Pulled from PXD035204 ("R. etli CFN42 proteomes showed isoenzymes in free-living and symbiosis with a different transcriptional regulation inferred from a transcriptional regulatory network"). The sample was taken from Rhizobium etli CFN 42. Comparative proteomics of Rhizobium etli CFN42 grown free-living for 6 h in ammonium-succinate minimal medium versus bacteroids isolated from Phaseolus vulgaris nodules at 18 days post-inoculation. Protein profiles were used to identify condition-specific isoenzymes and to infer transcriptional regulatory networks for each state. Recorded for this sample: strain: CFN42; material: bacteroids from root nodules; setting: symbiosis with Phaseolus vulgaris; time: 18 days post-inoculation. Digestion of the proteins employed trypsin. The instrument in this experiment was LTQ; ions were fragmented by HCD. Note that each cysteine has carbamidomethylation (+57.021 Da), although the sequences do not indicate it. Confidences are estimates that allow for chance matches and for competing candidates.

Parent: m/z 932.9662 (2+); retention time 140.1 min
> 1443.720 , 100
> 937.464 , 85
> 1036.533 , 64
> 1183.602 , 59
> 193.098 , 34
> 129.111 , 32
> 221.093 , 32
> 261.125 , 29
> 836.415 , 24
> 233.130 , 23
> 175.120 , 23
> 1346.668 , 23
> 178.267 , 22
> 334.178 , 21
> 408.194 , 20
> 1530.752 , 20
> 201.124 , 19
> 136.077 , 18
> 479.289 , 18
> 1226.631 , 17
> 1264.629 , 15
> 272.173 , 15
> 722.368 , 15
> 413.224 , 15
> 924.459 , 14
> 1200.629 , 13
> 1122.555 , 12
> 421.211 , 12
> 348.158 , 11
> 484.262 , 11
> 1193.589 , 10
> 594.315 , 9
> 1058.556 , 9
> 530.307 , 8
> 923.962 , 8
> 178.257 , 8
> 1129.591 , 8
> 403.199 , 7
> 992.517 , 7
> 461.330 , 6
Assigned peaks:
175.120 y1 +R
530.307 y4 +QLN
992.517 y8
129.111 a1
923.962 precursor-H2O++
924.459 precursor-NH3++
136.077 imm. Y
Assignment: RPIQ[Deamidated]DFDAYLDQLNR
Match confidence: less likely, 30%
Measured neutral mass: 1863.918 Da